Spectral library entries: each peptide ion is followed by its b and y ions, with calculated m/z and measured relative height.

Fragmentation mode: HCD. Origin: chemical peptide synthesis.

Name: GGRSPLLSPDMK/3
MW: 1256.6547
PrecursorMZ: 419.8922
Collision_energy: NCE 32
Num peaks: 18
147.113 24 y1
179.595 3 b4(2+)
228.122 46 b5(2+)
245.620 18 y4(2+)
278.153 86 y2
284.664 8 b6(2+)
289.136 4 y5(2+)
358.183 33 b4
384.722 2 b8(2+)
393.180 21 y3
455.236 4 b5
490.233 74 y4
568.320 100 b6
577.265 59 y5
681.404 15 b7
690.349 28 y6
768.436 3 b8
803.433 1 y7

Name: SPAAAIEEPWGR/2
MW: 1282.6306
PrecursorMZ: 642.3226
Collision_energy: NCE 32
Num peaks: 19
175.119 7 y1
185.092 57 b2
232.140 7 y2
256.129 86 b3
327.166 56 b4
398.203 51 b5
418.220 3 y3
443.725 1 y7(2+)
511.287 8 b6
515.273 69 y4
598.807 12 y11(2+)
640.330 4 b7
644.315 43 y5
769.373 2 b8
773.358 89 y6
886.442 91 y7
957.479 100 y8
1028.516 66 y9
1099.553 50 y10

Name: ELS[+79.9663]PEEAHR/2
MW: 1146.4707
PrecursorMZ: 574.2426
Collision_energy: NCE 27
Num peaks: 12
175.119 35 y1
243.134 13 b2
312.178 18 y2
369.680 87 y6(2+)
383.215 40 y3
410.132 17 b3
453.179 21 y7(2+)
509.721 3 y8(2+)
512.258 47 y4
641.300 21 y5
738.353 100 y6
905.351 17 y7

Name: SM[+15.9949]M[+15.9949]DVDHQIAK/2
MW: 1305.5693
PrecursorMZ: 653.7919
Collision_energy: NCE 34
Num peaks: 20
147.113 60 y1
218.150 100 y2
235.075 92 b2
331.234 36 y3
382.110 10 b3
405.727 8 y7(2+)
459.293 26 y4
488.679 32 b8(2+)
497.137 21 b4
536.758 40 y9(2+)
596.352 64 y5
610.276 21 y10(2+)
711.232 9 b6
711.378 68 y6
810.447 49 y7
925.474 70 y8
976.350 20 b8
1072.509 70 y9
1089.434 21 b9
1160.471 11 b10

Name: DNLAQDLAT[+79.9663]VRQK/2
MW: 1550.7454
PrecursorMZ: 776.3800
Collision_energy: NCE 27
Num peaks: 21
147.113 18 y1
230.077 59 b2
343.161 84 b3
414.198 51 b4
431.272 78 y3
530.341 36 y4
542.257 13 b5
569.784 10 y9(2+)
605.303 18 y10(2+)
657.284 29 b6
661.845 16 y11(2+)
711.355 26 y5
718.867 100 y12(2+)
770.368 22 b7
782.392 32 y6
841.405 9 b8
895.476 28 y7
1010.503 36 y8
1138.562 17 y9
1209.599 29 y10
1277.589 11 b11

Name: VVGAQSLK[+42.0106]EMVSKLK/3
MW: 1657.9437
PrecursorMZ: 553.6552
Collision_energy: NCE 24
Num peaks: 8
199.144 9 b2
602.852 1 y10(2+)
666.881 3 y11(2+)
702.400 3 y12(2+)
730.911 100 y13(2+)
780.445 15 y14(2+)
834.475 1 y7
1004.581 1 y8

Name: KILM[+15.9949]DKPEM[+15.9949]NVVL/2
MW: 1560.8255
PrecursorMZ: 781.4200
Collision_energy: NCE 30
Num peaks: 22
132.102 2 y1
231.170 9 y2
242.186 11 b2
355.270 10 b3
502.306 6 b4
559.783 9 b9(2+)
591.317 2 y5
616.804 31 b10(2+)
617.333 26 b5
666.339 100 b11(2+)
715.873 60 b12(2+)
745.428 15 b6
817.412 5 y7
945.507 3 y8
971.523 7 b8
1060.534 2 y9
1118.558 4 b9
1207.570 3 y10
1232.601 2 b10
1320.654 4 y11
1331.670 3 b11
1433.738 3 y12

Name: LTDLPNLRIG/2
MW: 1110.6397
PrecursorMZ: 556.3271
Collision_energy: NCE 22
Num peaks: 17
189.123 3 y2
215.139 34 b2
330.166 58 b3
335.206 8 y6(2+)
345.224 7 y3
391.748 3 y7(2+)
443.250 39 b4
449.261 2 y8(2+)
462.269 7 b8(2+)
499.785 7 y9(2+)
518.811 10 b9(2+)
572.352 3 y5
669.404 100 y6
782.488 8 y7
897.515 29 y8
923.531 2 b8
998.563 5 y9

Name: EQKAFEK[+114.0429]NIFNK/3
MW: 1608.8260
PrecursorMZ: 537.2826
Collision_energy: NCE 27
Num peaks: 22
147.113 25 y1
258.108 8 b2
261.156 48 y2
318.179 1 y5(2+)
408.224 100 y3
457.241 5 b4
488.248 5 b7(2+)
503.769 7 y7(2+)
521.308 43 y4
545.270 3 b8(2+)
577.304 12 y8(2+)
601.812 3 b9(2+)
604.309 7 b5
612.822 11 y9(2+)
635.351 66 y5
675.346 4 b10(2+)
676.870 53 y10(2+)
732.367 33 b11(2+)
740.899 4 y11(2+)
877.489 10 y6
975.489 1 b7
1006.532 3 y7

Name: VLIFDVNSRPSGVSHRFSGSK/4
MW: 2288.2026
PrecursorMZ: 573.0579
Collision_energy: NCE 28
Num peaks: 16
147.113 2 y1
213.160 30 b2
326.244 3 b3
534.941 2 y15(3+)
567.964 11 y16(3+)
606.306 21 y17(3+)
623.320 3 y12(2+)
655.329 89 y18(3+)
681.368 1 y6
693.024 100 y19(3+)
730.719 11 y20(3+)
744.887 2 y14(2+)
801.908 7 y15(2+)
851.443 6 y16(2+)
908.956 18 y17(2+)
982.490 14 y18(2+)

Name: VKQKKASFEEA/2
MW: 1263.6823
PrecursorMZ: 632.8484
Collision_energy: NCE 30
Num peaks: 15
219.098 8 y2
228.171 32 b2
356.229 27 b3
484.324 10 b4
519.267 10 y9(2+)
523.803 46 b9(2+)
583.314 45 y10(2+)
588.325 100 b10(2+)
612.419 6 b5
683.456 11 b6
781.373 18 y7
909.468 31 y8
917.557 13 b8
1037.526 37 y9
1046.599 18 b9

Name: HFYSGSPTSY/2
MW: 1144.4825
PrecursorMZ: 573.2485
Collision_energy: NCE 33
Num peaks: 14
182.081 91 y1
269.113 78 y2
285.135 60 b2
340.145 2 b6(2+)
370.161 4 y3
439.196 3 b8(2+)
448.198 18 b3
467.214 18 y4
535.230 11 b4
592.251 16 b5
679.283 100 b6
776.336 3 b7
877.384 21 b8
964.416 8 b9